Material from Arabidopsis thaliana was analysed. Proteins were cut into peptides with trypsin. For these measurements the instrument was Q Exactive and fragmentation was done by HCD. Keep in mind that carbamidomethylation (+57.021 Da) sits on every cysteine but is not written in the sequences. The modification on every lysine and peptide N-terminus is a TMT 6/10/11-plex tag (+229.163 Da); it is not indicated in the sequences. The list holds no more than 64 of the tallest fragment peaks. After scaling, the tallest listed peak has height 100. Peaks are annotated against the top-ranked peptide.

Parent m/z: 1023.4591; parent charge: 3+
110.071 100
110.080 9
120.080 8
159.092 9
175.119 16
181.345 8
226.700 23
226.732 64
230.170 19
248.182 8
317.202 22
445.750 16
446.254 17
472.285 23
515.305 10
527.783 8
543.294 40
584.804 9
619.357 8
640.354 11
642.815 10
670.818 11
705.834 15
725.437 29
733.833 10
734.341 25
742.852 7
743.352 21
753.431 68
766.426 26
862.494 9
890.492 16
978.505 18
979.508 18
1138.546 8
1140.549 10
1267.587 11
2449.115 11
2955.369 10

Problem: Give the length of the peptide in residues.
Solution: 24 residues long.

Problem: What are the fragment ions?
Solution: Imm-H = 110.071; b5 = 753.431; b3 = 543.294; a5 = 725.437; y6 = 766.426; y4 = 472.285; b1 = 317.202; whole tag = 230.170; y8 13C = 979.508; y8 = 978.505; b6²⁺ 13C = 446.254; y1 = 175.119; b6 = 890.492; b6²⁺ = 445.750; b4 = 640.354; b10²⁺ = 670.818; y10 = 1267.587; a3 = 515.305; b12-H2O²⁺ = 733.833; a6 = 862.494; b8²⁺ = 584.804; Imm-W = 159.092; Imm-F = 120.080; y5 = 619.357; y9 = 1138.546; b12²⁺ = 742.852

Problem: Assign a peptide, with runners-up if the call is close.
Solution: SPEPLHYDDGSGMWECPDFFPVTR (prob. 99%)

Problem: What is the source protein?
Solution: Beta-fructofuranosidase, insoluble isoenzyme CWINV1 (CWINV1, Q43866), residues 232 to 255; it is shared, with other genes numbering 5.

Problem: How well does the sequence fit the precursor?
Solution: The error is -4.2 ppm, given a calculated m/z of 1023.4634.